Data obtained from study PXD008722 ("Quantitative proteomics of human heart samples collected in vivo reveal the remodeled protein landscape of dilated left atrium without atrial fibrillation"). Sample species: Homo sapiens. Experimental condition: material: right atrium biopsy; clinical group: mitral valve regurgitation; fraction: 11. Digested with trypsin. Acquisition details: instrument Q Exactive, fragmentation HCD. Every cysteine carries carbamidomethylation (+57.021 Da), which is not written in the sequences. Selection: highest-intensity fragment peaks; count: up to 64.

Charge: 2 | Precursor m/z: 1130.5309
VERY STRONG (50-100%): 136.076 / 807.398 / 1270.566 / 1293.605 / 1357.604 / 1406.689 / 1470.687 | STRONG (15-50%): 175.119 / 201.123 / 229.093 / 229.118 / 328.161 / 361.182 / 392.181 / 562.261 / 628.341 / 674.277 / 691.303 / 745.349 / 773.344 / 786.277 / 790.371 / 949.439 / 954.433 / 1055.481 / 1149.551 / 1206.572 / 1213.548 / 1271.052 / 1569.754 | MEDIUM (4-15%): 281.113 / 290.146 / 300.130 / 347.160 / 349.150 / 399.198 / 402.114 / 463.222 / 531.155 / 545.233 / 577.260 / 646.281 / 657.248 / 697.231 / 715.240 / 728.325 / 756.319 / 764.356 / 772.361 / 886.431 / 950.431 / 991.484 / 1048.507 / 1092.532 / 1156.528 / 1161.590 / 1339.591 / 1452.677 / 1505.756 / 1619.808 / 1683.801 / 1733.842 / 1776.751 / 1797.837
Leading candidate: unassigned
Observed mass: 2259.047 Da